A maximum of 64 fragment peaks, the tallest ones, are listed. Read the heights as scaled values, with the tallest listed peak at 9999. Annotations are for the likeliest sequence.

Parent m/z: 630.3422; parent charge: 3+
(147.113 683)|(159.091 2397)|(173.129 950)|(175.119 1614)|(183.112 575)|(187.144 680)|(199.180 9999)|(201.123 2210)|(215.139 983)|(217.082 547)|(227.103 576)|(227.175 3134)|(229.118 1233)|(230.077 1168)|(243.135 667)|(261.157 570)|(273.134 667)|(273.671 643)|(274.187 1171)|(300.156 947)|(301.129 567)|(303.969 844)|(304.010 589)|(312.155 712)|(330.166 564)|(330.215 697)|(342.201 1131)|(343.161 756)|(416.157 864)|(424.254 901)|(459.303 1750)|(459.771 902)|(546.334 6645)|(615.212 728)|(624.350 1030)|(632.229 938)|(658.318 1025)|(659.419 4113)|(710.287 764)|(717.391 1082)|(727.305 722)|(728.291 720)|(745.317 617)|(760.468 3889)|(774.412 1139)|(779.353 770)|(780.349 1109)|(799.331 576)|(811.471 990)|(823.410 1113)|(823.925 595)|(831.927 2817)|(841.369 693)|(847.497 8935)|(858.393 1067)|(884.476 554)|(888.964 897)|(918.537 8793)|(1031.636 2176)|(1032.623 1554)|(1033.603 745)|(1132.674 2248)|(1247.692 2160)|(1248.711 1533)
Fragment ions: y1 175.12, y2 274.19, y3 459.30, y4 546.33, y4++ 273.67, y5 659.42, y5++ 330.22, y6 760.47, y7 847.50, y7++ 424.25, y8 918.54, y8++ 459.77, y10 1132.67, y11 1247.69, y11++ 624.35, y12++ 717.39, y13++ 774.41, y14++ 831.93, b2 227.18, b3 342.20, b7 858.39, y14-NH3++ 823.41, b7-NH3 841.37, a2 199.18, internal LS-CO 173.13, internal LS-H2O 183.11, internal TL-CO 187.14, internal LS 201.12, internal TL 215.14, internal DT 217.08, internal LD 229.12, internal DN 230.08, internal NW-CO 273.13, internal NW 301.13, internal DTL-H2O 312.16, internal DTL 330.17, internal LDN 343.16, internal DNW 416.16, imm W 159.09
Best candidate: LLDNWDTLASTLSK[Carbamidomethyl]VR (probable, 90%)
Error: -0.3 ppm; Share of listed intensity explained: 79%; Bond coverage: 14 of 15; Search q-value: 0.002; Protein match: Apolipoprotein A-I (APOA1, P15497); Observed mass: 1888.005 Da

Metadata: Sampled organism(s): Bos taurus. The sample: material: testes parenchyma. enzyme=trypsin. Recorded with HCD fragmentation (instrument: Q Exactive).